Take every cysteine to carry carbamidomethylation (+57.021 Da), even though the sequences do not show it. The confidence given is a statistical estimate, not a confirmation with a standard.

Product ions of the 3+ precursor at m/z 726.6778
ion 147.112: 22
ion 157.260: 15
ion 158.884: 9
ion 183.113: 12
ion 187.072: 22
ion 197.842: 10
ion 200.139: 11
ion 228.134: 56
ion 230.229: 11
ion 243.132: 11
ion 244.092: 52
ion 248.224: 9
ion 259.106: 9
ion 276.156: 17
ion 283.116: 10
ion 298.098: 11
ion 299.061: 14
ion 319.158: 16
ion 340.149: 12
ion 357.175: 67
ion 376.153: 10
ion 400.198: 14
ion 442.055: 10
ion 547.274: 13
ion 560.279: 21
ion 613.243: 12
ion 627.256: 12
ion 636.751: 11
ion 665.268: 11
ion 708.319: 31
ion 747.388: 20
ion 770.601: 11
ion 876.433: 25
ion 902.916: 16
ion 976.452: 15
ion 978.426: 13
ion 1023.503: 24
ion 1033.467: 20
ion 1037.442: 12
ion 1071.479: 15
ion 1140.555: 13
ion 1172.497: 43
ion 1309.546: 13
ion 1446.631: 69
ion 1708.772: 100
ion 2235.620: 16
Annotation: y1 +K at 147.112, y2 +E at 276.156, y9 at 1071.479, y10 +T at 1172.497, y12 +HH at 1446.631, y14 +YV at 1708.772, b2 +LN at 228.134, b3 +E at 357.175, y15-NH3 2+ at 902.916, b3-NH3 at 340.149, a2 at 200.139, int EI at 243.132, int NE at 244.092, int YVH at 400.198
Peptide matches:
- LNEIYVHHTGMSYDEIEK 90%
Molecular formula: C96H144N24O32S; Share of listed intensity explained: 52%; Source protein: ATP-dependent Clp protease proteolytic subunit 1, mitochondrial (clpp-1, Q27539); Organism: Caenorhabditis elegans; Neutral mass: 2177.012 Da

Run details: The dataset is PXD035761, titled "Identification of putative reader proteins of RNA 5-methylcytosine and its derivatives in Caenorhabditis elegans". Source species: Caenorhabditis elegans. Conditions of this sample: material: whole worm lysate, RNA bait pulldown; time: gravid adult; medium: NGM plates with E. coli HB101. Digested with trypsin. Spectrometer: Q Exactive. The peak lists were processed by MaxQuant, which moves fragments of known charge to their 1+ m/z.